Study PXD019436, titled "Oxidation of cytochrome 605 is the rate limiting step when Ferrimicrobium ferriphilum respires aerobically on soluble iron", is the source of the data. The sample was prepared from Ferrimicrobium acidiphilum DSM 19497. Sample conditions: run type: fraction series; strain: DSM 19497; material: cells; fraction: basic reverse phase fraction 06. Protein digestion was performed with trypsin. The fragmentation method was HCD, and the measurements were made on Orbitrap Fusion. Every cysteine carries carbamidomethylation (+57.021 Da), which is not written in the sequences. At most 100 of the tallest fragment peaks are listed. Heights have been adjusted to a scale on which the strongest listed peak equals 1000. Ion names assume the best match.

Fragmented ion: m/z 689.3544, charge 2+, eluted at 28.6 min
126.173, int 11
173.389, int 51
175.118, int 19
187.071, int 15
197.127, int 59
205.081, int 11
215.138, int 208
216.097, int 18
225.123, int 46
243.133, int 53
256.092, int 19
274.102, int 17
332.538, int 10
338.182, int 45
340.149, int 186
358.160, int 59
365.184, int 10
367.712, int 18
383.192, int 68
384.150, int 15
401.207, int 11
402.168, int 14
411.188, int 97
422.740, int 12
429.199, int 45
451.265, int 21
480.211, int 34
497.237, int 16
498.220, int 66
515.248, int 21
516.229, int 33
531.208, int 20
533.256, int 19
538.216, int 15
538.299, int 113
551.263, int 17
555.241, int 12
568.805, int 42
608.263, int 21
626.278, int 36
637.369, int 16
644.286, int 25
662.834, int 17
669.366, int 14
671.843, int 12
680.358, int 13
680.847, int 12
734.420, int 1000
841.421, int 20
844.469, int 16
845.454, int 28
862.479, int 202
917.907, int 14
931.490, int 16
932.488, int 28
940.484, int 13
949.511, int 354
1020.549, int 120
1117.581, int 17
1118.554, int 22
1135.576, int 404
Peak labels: 175.12 = y1, 187.07 = DA internal, 197.13 = PV internal, 215.14 = a2, 216.10 = SQ internal, 225.12 = b2-H2O, 243.13 = b2, 256.09 = DAS-H2O internal, 274.10 = DAS internal, 338.18 = y2, 340.15 = b3-H2O, 358.16 = b3, 367.71 = y6++, 411.19 = b4-H2O, 422.74 = y7-H2O++, 429.20 = b4, 451.27 = y3, 498.22 = b5-H2O, 516.23 = b5, 538.30 = y4, 626.28 = b6-H2O, 637.37 = y5, 644.29 = b6, 680.36 = precursor-H2O++, 680.85 = precursor-NH3++, 734.42 = y6, 844.47 = y7-H2O, 845.45 = y7-NH3, 862.48 = y7, 931.49 = y8-H2O, 932.49 = y8-NH3, 949.51 = y8, 1020.55 = y9, 1118.55 = y10-NH3, 1135.58 = y10
Shortlist:
#1 EIDASQPVSIYR: 0.99
Modifications: none
Elemental formula: C60H96N16O21
Precursor mass error: +0.5 ppm
Matched intensity: 87%
Bond coverage: 10 of 11
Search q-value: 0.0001
Protein match: Threonine--tRNA ligase (thrZ, A0A0D8FXE8)
Species: Ferrimicrobium acidiphilum
Residues whose order the peaks leave open: E1-I2